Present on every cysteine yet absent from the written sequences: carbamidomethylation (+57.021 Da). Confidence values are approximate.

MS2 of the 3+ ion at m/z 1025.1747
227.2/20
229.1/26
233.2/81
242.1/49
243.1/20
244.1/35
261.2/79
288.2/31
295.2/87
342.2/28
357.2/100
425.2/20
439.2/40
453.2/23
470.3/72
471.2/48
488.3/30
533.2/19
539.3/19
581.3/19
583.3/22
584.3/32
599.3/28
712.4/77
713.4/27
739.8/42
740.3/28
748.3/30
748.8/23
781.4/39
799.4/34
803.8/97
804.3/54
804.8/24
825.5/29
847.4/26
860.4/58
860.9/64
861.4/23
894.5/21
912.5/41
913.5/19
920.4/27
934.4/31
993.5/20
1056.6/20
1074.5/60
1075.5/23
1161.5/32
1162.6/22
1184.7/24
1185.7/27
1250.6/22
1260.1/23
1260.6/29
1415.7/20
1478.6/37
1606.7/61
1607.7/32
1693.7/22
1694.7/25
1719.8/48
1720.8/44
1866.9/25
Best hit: none found

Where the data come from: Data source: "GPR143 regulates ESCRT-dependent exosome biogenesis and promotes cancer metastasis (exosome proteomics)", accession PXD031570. The biological source of the sample is Homo sapiens. Recorded for this sample: strain: MCF7; material: exosomes. Acquisition was done on Q Exactive. Fragment m/z values are accurate only to about 0.5.